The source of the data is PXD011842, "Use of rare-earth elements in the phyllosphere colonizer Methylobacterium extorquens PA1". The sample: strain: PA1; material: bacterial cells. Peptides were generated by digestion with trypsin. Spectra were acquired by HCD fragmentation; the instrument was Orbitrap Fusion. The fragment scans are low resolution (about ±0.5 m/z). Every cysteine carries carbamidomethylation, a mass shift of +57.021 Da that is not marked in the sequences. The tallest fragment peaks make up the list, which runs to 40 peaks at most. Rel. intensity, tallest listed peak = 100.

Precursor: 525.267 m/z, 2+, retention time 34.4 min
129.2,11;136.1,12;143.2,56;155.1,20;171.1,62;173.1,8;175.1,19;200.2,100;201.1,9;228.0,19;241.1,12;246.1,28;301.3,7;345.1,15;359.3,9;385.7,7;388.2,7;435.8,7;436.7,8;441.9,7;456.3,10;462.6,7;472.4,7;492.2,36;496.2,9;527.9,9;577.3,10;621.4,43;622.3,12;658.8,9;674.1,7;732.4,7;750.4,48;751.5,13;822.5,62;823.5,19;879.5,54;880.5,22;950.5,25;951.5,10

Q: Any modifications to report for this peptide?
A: No, there is none to report.

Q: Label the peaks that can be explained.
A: y1 +R 175.1, y2 +A 246.1, y3 +V 345.1, y4 +F 492.2, y5 +E 621.4, y6 +E 750.4, y7 +E 879.5, y8 +A 950.5, b2 +VA 171.1, y2-H2O 228.0, y6-H2O 732.4, a2 143.2, y5 isotope 622.3, y6 isotope 751.5, y7 isotope 880.5, y8 isotope 951.5

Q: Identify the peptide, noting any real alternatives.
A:
1) VAEEEFVAR | near certain, 99%

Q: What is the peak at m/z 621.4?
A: m/z 621.4 corresponds to y5, i.e. the last 5 residues (EFVAR), charge 1+.

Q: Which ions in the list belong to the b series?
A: b2.